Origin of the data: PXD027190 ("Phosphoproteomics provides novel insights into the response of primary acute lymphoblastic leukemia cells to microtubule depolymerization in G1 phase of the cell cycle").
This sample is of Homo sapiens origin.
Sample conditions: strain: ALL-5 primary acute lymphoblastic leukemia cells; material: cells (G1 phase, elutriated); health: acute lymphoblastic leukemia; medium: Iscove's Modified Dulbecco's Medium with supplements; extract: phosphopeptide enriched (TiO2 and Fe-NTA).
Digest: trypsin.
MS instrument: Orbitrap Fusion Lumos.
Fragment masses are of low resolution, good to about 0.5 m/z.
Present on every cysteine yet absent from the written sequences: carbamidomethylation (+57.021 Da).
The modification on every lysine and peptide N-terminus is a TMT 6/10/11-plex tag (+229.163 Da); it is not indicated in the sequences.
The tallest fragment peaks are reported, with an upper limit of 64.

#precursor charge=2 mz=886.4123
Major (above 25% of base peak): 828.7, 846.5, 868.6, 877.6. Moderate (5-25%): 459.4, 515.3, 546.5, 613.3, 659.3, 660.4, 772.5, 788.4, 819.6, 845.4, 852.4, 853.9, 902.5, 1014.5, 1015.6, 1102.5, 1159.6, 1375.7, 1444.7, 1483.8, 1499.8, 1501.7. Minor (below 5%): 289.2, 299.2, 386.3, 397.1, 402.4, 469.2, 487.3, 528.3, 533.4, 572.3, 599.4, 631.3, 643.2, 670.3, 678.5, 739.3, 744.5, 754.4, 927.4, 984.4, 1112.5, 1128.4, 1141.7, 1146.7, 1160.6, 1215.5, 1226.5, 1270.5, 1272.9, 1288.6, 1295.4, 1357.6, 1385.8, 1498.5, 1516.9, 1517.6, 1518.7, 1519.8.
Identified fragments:
ion	m/z
y3 +GGR	289.2
y4 +I	402.4
y5 +G	459.4
y6 +S	546.5
y7 +N	660.4
y8 +Q	788.4
y9 +G	845.4
y10 +G	902.5
y11 +L	1015.6
y12 +S	1102.5
y13 +G	1159.6
y14 +E	1288.6
y15 +S	1375.7
b1 +S(+79.97)	397.1
b3 +SE	613.3
b4 +G	670.3
b7 +SLG	927.4
b8 +G	984.4
b9 +Q	1112.5
b10 +N	1226.5
b13 +SGI	1483.8
y6-H2O	528.3
y13-H2O	1141.7
y15-H2O	1357.6
b2-H3PO4	386.3
b3-H3PO4	515.3
b4-H3PO4	572.3
b5-H3PO4	659.3
b5-H2O	739.3
b6-H3PO4	772.5
b6-H2O	852.4
b9-H3PO4	1014.5
b11-H3PO4	1215.5
b13-H3PO4	1385.8
b15-H3PO4	1499.8
precursor-H2O^2	877.6
y13 M+1	1160.6
Proposed peptide: S(+79.97)SEGSLGGQNSGIGGR
Assignment confidence: 0.95
Close rivals: SS(+79.97)EGSLGGQNSGIGGR (0.05)
The doubt is over which residue is modified.
PTMs: phosphorylation on S1; Elemental formula: C64[13C]4H116N22[15N]O30P; Calculated monoisotopic mass: 1770.8101 Da; Backbone bonds with an ion: 13 of 15; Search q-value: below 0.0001; From protein: LIM domain-containing protein 1 (LIMD1, Q9UGP4)